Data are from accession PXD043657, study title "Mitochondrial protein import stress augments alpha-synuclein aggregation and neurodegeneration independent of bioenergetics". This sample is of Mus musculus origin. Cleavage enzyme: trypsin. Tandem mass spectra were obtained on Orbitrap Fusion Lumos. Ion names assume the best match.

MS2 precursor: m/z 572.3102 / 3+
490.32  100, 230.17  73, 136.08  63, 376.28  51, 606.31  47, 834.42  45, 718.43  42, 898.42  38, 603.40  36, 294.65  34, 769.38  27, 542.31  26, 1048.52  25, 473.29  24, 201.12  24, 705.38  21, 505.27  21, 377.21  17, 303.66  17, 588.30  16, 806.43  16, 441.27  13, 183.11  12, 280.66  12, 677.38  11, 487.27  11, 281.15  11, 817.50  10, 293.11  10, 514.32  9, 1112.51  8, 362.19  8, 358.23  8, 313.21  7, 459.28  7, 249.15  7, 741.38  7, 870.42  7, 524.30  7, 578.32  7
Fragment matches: 376.28 is y(1) | 490.32 is y(2) | 603.40 is y(3) | 718.43 is y(4) | 817.50 is y(5) | 377.21 is b(1) | 505.27 is b(2) | 606.31 is b(3) | 769.38 is b(4) | 898.42 is b(5) | 1112.51 is b(7) | 473.29 is y(2)-NH3 | 441.27 is b(2)-CH4SO | 542.31 is b(3)-CH4SO | 588.30 is b(3)-H2O | 705.38 is b(4)-CH4SO | 834.42 is b(5)-CH4SO | 1048.52 is b(7)-CH4SO | 578.32 is a(3) | 741.38 is a(4) | 870.42 is a(5) | 293.11 is int YE | 136.08 is Y immonium | 230.17 is intact tag
Hits:
1. [TMT6plex]-M[Oxidation]QTYEVDLNK[TMT6plex] - secure
Mass error: +4.3 ppm
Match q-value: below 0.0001
Protein: Succinate dehydrogenase [ubiquinone] iron-sulfur subunit, mitochondrial (Sdhb, Q9CQA3)